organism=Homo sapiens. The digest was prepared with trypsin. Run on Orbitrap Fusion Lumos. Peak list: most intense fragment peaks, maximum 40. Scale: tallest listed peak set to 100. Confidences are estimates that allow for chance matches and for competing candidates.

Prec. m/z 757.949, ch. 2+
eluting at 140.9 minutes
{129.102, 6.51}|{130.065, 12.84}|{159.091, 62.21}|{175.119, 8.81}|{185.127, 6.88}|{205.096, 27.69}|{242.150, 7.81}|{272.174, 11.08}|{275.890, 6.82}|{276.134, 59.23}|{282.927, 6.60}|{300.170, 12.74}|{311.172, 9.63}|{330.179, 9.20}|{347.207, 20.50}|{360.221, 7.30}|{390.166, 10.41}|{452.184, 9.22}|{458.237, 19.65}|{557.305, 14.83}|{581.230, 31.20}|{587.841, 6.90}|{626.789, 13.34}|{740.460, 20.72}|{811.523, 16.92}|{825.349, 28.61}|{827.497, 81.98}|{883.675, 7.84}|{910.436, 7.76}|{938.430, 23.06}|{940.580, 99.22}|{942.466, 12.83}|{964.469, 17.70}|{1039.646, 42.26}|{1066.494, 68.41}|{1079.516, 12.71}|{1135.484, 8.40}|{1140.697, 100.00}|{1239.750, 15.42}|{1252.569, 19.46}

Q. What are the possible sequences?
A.
1. FGAVTVISPLELIR, probability 0.99

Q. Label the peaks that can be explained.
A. 175.12 = y1 | 205.10 = b2 | 276.13 = b3 | 458.24 = b5-H2O | 557.31 = b6-H2O | 740.46 = y6 | 827.50 = y7 | 940.58 = y8 | 1039.65 = y9 | 1140.70 = y10